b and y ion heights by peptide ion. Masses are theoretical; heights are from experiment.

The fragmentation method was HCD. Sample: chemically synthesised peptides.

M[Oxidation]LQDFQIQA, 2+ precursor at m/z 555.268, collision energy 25
218.114 Th / 38.7 y2, 261.127 Th / 3.9 b2
331.198 Th / 9.2 y3, 389.185 Th / 11.9 b3
459.256 Th / 3.2 y4, 504.212 Th / 14.3 b4
651.281 Th / 27.7 b5, 779.339 Th / 100.0 b6
892.423 Th / 35.2 b7

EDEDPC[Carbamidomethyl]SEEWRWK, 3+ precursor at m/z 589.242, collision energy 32
147.113 Th / 3.4 y1, 245.077 Th / 10.0 b2
333.192 Th / 4.7 y2, 338.190 Th / 1.7 y4++
402.711 Th / 0.8 y5++, 467.233 Th / 0.8 y6++
489.293 Th / 4.0 y3, 510.749 Th / 7.6 y7++
590.764 Th / 16.8 y8++, 639.290 Th / 100.0 y9++
675.373 Th / 9.6 y4, 696.804 Th / 12.6 y10++
761.325 Th / 3.9 y11++, 804.415 Th / 6.6 y5
818.838 Th / 2.4 y12++, 933.458 Th / 5.4 y6
1020.490 Th / 18.3 y7, 1180.520 Th / 8.6 y8
1277.573 Th / 1.6 y9

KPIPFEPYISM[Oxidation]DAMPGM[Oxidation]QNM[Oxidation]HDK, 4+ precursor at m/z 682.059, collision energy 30
147.113 Th / 13.7 y1, 226.155 Th / 10.6 b2
262.140 Th / 5.0 y2, 339.239 Th / 45.7 b3
356.705 Th / 6.4 b6++, 399.199 Th / 8.0 y3
405.231 Th / 22.0 b7++, 436.292 Th / 9.2 b4
486.763 Th / 7.2 b8++, 518.533 Th / 4.8 y13+++
543.305 Th / 10.5 b9++, 545.226 Th / 100.0 y9++
546.234 Th / 28.1 y4, 547.544 Th / 10.2 y14+++
583.360 Th / 18.1 b5, 585.239 Th / 4.0 y15+++
586.821 Th / 3.6 b10++, 610.746 Th / 14.7 y10++
646.265 Th / 12.0 y11++, 660.277 Th / 4.3 y5
671.944 Th / 7.1 y17+++, 703.779 Th / 27.9 y12++
712.403 Th / 76.2 b6, 777.296 Th / 11.9 y13++
796.332 Th / 3.2 y20+++, 809.456 Th / 8.3 b7
820.812 Th / 34.5 y14++, 877.354 Th / 9.5 y15++
972.519 Th / 93.0 b8, 992.392 Th / 6.9 y8
1085.603 Th / 21.8 b9, 1089.445 Th / 70.4 y9
1172.635 Th / 4.0 b10, 1220.486 Th / 6.5 y10

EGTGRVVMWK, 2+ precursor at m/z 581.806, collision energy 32
147.113 Th / 92.5 y1, 187.071 Th / 2.5 b2
333.192 Th / 51.0 y2, 350.193 Th / 2.5 b7++
415.713 Th / 2.4 b8++, 438.250 Th / 1.5 y7++
464.233 Th / 19.9 y3, 488.773 Th / 4.2 y8++
501.242 Th / 5.8 b5, 508.753 Th / 5.3 b9++
517.284 Th / 24.5 y9++, 563.301 Th / 5.2 y4
600.310 Th / 6.1 b6, 662.369 Th / 2.6 y5
699.378 Th / 32.1 b7, 830.419 Th / 100.0 b8
875.492 Th / 6.4 y7, 976.540 Th / 4.4 y8
1016.498 Th / 43.3 b9, 1033.561 Th / 22.3 y9

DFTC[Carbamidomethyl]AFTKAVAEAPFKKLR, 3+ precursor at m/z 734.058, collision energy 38
175.119 Th / 77.4 y1, 263.103 Th / 55.4 b2
288.203 Th / 17.2 y2, 346.234 Th / 7.7 y5++
364.150 Th / 17.4 b3, 394.761 Th / 52.4 y6++
416.298 Th / 25.7 y3, 486.218 Th / 6.3 b8++
494.801 Th / 2.8 y8++, 524.181 Th / 2.7 b4
530.319 Th / 8.4 y9++, 544.393 Th / 33.6 y4
595.218 Th / 7.2 b5, 615.372 Th / 8.3 y11++
679.419 Th / 6.7 y12++, 691.461 Th / 29.6 y5
729.943 Th / 7.9 y13++, 742.286 Th / 3.8 b6
788.514 Th / 100.0 y6, 803.477 Th / 7.9 y14++
838.996 Th / 7.9 y15++, 859.551 Th / 44.1 y7
919.011 Th / 6.9 y16++, 969.535 Th / 6.4 y17++
988.594 Th / 31.2 y8, 1042.466 Th / 7.3 b9
1059.631 Th / 57.0 y9, 1158.699 Th / 29.9 y10
1229.736 Th / 32.3 y11, 1357.831 Th / 4.1 y12

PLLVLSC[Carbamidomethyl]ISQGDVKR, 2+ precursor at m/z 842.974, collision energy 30
175.119 Th / 29.4 y1, 211.144 Th / 81.1 b2
303.214 Th / 6.8 y2, 324.228 Th / 100.0 b3
402.282 Th / 16.1 y3, 423.297 Th / 64.0 b4
536.381 Th / 23.4 b5, 574.331 Th / 10.4 y5
623.413 Th / 7.0 b6, 631.830 Th / 18.3 y11++
681.364 Th / 6.8 y12++, 702.389 Th / 6.3 y6
737.906 Th / 19.1 y13++, 789.421 Th / 47.5 y7
896.527 Th / 4.4 b8, 902.505 Th / 20.1 y8
1062.536 Th / 43.8 y9, 1149.568 Th / 100.0 y10
1262.652 Th / 82.7 y11, 1361.721 Th / 32.9 y12
1474.805 Th / 8.2 y13

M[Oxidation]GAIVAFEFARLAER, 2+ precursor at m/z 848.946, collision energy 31
175.119 Th / 100.0 y1, 205.064 Th / 25.0 b2
276.101 Th / 43.2 b3, 389.185 Th / 25.2 b4
431.748 Th / 16.9 y7++, 605.322 Th / 15.4 y10++
654.857 Th / 13.6 y11++, 711.399 Th / 7.8 y12++
775.428 Th / 28.6 y14++, 862.489 Th / 11.6 y7
991.532 Th / 7.0 y8, 1138.600 Th / 5.9 y9
1209.609 Th / 16.5 b11, 1209.637 Th / 16.5 y10
1308.706 Th / 8.9 y11, 1522.772 Th / 11.3 b14

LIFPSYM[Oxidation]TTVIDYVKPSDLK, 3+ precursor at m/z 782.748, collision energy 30
147.113 Th / 18.4 y1, 227.175 Th / 100.0 b2
260.197 Th / 47.2 y2, 374.244 Th / 8.2 b3
559.309 Th / 40.7 y5, 589.327 Th / 10.9 y10++
687.404 Th / 13.6 y6, 894.958 Th / 9.5 y15++
938.474 Th / 14.3 y16++, 949.535 Th / 10.6 y8
987.000 Th / 65.3 y17++, 1060.535 Th / 17.4 y18++
1064.562 Th / 18.6 y9, 1177.646 Th / 27.4 y10

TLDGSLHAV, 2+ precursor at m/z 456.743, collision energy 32
118.086 Th / 2.8 y1, 189.123 Th / 3.6 y2
215.139 Th / 38.8 b2, 326.182 Th / 71.0 y3
330.166 Th / 5.6 b3, 406.219 Th / 1.0 y8++
439.266 Th / 9.5 y4, 474.219 Th / 1.0 b5
526.298 Th / 5.8 y5, 583.320 Th / 29.3 y6
698.347 Th / 100.0 y7, 811.431 Th / 7.1 y8

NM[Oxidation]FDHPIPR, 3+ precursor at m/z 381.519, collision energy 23
175.119 Th / 3.2 y1, 241.658 Th / 58.3 y4++
262.086 Th / 18.3 b2, 272.172 Th / 29.3 y2
310.187 Th / 18.2 y5++, 331.124 Th / 3.1 b5++
367.701 Th / 36.8 y6++, 385.256 Th / 3.9 y3
409.154 Th / 1.0 b3, 441.235 Th / 100.0 y7++
482.309 Th / 44.5 y4, 514.753 Th / 40.7 y8++
524.181 Th / 3.1 b4, 619.367 Th / 2.5 y5
661.240 Th / 10.0 b5

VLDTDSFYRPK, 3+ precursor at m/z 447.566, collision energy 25
147.113 Th / 0.8 y1, 213.160 Th / 12.4 b2
244.166 Th / 6.5 y2, 282.169 Th / 0.5 y4++
328.187 Th / 1.5 b3, 355.703 Th / 1.1 y5++
399.219 Th / 6.0 y6++, 400.267 Th / 5.4 y3
456.732 Th / 6.2 y7++, 507.256 Th / 20.6 y8++
544.261 Th / 0.6 b5, 563.330 Th / 16.2 y4
564.770 Th / 100.0 y9++, 621.312 Th / 58.8 y10++
631.293 Th / 0.5 b6, 710.398 Th / 8.3 y5
797.430 Th / 10.9 y6, 912.457 Th / 10.1 y7
1013.505 Th / 3.0 y8, 1128.532 Th / 1.4 y9

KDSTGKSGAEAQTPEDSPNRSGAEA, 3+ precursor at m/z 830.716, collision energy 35
244.129 Th / 12.6 b2, 516.751 Th / 11.3 b11++
580.781 Th / 10.7 b12++, 615.273 Th / 29.5 y12++
617.325 Th / 24.5 b6, 631.305 Th / 9.9 b13++
801.385 Th / 38.6 y8, 888.417 Th / 64.4 y9
1003.444 Th / 35.8 y10, 1032.496 Th / 11.5 b11
1132.487 Th / 16.2 y11, 1160.554 Th / 10.4 b12
1229.539 Th / 100.0 y12, 1330.587 Th / 18.2 y13

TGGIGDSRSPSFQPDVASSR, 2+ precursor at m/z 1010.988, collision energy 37
159.076 Th / 7.2 b2, 175.119 Th / 25.8 y1
216.098 Th / 21.7 b3, 262.151 Th / 7.3 y2
329.182 Th / 3.3 b4, 349.183 Th / 11.0 y3
420.220 Th / 11.5 y4, 519.289 Th / 100.0 y5
581.778 Th / 1.2 b12++, 595.794 Th / 2.2 y11++
634.315 Th / 6.0 y6, 645.807 Th / 2.2 b13++
717.360 Th / 3.2 y13++, 731.368 Th / 35.3 y7
744.363 Th / 14.8 b8, 760.876 Th / 84.5 y14++
801.381 Th / 1.5 b16++, 818.390 Th / 2.2 y15++
831.396 Th / 7.7 b9, 859.427 Th / 9.4 y8
931.953 Th / 1.7 y18++, 960.464 Th / 2.7 y19++
1006.495 Th / 7.8 y9, 1015.480 Th / 3.5 b11
1093.527 Th / 6.8 y10, 1162.549 Th / 8.3 b12
1190.580 Th / 37.0 y11, 1277.612 Th / 24.0 y12
1290.607 Th / 17.8 b13, 1387.660 Th / 1.6 b14
1502.687 Th / 25.0 b15, 1601.755 Th / 2.0 b16
1672.792 Th / 1.1 b17